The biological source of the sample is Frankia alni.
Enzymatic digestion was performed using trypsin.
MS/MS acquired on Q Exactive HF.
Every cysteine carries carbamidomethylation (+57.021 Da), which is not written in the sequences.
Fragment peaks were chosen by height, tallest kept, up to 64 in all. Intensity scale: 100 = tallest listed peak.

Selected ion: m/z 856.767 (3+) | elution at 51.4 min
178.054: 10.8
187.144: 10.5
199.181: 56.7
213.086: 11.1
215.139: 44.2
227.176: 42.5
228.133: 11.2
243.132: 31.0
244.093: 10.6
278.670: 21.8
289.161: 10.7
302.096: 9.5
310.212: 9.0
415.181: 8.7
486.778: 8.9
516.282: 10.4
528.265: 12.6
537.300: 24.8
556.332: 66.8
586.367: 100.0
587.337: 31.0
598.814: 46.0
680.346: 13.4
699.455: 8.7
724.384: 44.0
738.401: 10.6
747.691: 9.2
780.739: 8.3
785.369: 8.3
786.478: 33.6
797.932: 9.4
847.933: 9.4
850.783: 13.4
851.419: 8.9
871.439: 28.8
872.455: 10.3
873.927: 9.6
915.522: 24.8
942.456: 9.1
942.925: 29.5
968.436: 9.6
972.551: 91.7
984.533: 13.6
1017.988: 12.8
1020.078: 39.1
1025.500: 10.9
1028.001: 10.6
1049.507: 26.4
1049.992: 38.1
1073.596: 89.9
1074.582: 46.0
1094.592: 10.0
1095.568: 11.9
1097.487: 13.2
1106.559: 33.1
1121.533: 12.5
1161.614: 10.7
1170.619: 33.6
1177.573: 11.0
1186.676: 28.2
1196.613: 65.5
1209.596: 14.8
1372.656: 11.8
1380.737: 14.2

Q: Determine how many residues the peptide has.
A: Peptide length = 23 residues.

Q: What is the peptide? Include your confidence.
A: ITIWGNHSATQYPDIFHAQVGGR (99%)

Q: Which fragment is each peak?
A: 187.144 is a2; 215.139 is b2; 289.161 is y3; 310.212 is b3-H2O; 516.282 is y5; 598.814 is y11^2+; 680.346 is y12^2+; 724.384 is y7; 747.691 is y20^3+; 871.439 is y8; 873.927 is y16^2+; 942.456 is y17^2+; 984.533 is y9; 1017.988 is b18-H2O^2+; 1028.001 is y19^2+; 1177.573 is y21^2+; 1196.613 is y11; 1209.596 is b11; 1372.656 is b12